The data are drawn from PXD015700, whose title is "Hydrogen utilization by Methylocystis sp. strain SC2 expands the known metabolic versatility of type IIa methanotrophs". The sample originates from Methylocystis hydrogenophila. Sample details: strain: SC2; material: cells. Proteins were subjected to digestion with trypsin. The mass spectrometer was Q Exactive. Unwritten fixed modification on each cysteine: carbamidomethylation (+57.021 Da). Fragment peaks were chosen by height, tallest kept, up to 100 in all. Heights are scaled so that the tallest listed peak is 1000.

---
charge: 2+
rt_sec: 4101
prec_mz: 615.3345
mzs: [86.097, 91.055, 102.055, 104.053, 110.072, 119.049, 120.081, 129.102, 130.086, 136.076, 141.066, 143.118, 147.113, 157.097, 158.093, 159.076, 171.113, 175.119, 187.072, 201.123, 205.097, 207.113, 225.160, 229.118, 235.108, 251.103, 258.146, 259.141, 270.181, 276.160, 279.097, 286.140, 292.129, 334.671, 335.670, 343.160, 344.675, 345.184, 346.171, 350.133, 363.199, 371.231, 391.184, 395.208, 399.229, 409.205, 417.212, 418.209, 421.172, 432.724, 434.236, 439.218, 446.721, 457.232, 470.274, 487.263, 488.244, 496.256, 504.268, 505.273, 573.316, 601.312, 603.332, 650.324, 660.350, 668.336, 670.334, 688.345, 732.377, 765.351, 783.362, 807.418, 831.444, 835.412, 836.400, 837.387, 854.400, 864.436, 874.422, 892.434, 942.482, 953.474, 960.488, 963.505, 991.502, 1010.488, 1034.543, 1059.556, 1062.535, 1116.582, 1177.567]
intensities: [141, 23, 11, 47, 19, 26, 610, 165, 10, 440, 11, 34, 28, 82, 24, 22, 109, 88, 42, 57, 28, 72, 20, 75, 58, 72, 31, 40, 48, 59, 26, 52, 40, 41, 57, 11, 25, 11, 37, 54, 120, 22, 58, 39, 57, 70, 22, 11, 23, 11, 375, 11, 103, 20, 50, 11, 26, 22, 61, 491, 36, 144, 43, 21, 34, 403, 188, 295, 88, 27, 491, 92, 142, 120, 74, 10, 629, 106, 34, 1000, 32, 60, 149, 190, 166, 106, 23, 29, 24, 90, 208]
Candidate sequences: {"LGVEVEVLDEK": "highly likely, 90%"}
Mods: none
Chemical formula: C54H92N12O20
Calculated mass: 1228.6551 Da
Mass error: -0.5 ppm
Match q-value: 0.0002
Protein: Probable cytosol aminopeptidase (pepA, A0ABX6EDY8)
Position in protein: 229-239
Neutral mass: 1228.654 Da
Order not fixed by the main ion series: none
Fragment assignments: y1 147.113 | y2 276.160 | y3 391.184 | y4 504.268 | y5 603.332 | y6 732.377 | y7 831.444 | y8 960.488 | y9 1059.556 | y10 1116.582 | b2 171.113 | b3 270.181 | b4 399.229 | y1-H2O 129.102 | y1-NH3 130.086 | y2-H2O 258.146 | y8-H2O 942.482 | a2 143.118 | a4 371.231 | imm. L/I 86.097 | imm. E 102.055
Likely also present: RLEAMSFGVADYAASTR, 3+, precursor 615.64. Ions: y1 175.119 | y3 363.199 | y4 434.236 | b4 470.274 | y5 505.273 | b5 601.312 | y6 668.336 | b6 688.345 | y7 783.362 | b7 835.412 | y8 854.400 | b8 892.434 | y9 953.474 | b9 991.502 | y10 1010.488 | b10 1062.535 | b11 1177.567